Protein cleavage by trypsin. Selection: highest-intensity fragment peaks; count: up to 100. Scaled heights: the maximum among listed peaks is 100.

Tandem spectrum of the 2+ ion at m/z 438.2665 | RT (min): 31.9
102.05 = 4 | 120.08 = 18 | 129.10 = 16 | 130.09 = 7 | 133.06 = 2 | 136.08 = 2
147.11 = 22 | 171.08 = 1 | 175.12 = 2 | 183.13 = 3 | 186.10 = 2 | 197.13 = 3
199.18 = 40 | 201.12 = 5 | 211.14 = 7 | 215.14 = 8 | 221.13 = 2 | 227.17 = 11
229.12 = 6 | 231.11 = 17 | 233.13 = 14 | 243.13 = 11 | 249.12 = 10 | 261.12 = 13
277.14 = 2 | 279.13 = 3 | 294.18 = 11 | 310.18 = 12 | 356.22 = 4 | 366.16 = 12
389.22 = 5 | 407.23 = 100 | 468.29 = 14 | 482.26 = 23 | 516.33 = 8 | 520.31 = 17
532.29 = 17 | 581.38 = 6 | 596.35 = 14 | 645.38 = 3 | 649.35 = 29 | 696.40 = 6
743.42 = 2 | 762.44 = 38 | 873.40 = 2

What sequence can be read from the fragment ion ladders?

Converting the precursor at m/z 438.2665 (2+) to neutral mass gives 874.518 Da.

y ions, from the C-terminus, starting at water plus a proton (19.018):
y1 147.11: +128.09 = K
y2 310.18: +163.07 = Y
y3 407.23: +97.05 = P
y4 520.31: +113.08 = L/I
y5 649.35: +129.04 = E
y6 762.44: +113.09 = L/I
Whole peptide (MH+) minus the last y ion: 113.09 = L/I

b series from the N-terminal end, starting value H+ (1.007):
b2 227.17: +226.16 = maybe L/I + L/I
b3 356.22: +129.05 = E

This spectrum was matched to ILEIPYK, which has a computed mass of 874.516 Da. Note that the steps do not separate L from I.

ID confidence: almost certain, 99%
Annotated peaks: 147.11 = y1 | 310.18 = y2 | 407.23 = y3 | 520.31 = y4 | 649.35 = y5 | 762.44 = y6 | 227.17 = b2 | 356.22 = b3 | 129.10 = y1-H2O | 130.09 = y1-NH3 | 389.22 = y3-H2O | 199.18 = a2 | 211.14 = IP internal | 215.14 = LE-CO internal | 233.13 = PY-CO internal | 243.13 = LE internal | 261.12 = PY internal | 102.05 = E immonium | 136.08 = Y immonium